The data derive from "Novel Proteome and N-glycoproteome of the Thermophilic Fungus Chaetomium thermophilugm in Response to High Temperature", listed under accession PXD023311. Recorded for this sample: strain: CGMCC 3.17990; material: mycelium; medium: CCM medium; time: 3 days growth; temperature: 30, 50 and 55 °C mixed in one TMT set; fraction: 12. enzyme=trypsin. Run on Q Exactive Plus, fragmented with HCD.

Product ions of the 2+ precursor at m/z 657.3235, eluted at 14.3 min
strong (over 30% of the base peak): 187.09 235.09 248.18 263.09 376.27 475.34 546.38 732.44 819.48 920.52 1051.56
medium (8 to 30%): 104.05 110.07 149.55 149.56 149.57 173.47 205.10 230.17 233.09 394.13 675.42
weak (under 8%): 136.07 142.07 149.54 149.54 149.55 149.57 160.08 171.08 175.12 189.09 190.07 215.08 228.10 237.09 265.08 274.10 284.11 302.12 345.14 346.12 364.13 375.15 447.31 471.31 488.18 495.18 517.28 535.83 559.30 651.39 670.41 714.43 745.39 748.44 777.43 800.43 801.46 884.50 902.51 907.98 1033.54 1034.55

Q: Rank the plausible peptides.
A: MMMTSGEAVK(tmt) (very high)

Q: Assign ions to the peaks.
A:
ion	m/z
y1	376.27
y2	475.34
y3	546.38
y4	675.42
y5	732.44
y6	819.48
y7	920.52
y8	1051.56
b2	263.09
b3	394.13
b4	495.18
y5-H2O	714.43
y6-H2O	801.46
y7-H2O	902.51
y8-H2O	1033.54
y8-H2O++	517.28
a2	235.09
int. TS-H2O	171.08
int. TS	189.09
int. MT-CO	205.10
int. MT-H2O	215.08
int. MT	233.09
int. SGE	274.10
int. SGEA	345.14
int. MMT-H2O	346.12
int. MMT	364.13
int. TSGE	375.15
immonium M	104.05
intact tag	230.17

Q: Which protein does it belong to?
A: ADP/ATP translocase (CTHT_0015330, G0S1Y8, Chaetomium thermophilum), residues 248 to 257.

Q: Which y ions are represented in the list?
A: y1, y2, y3, y4, y5, y6, y7 and y8.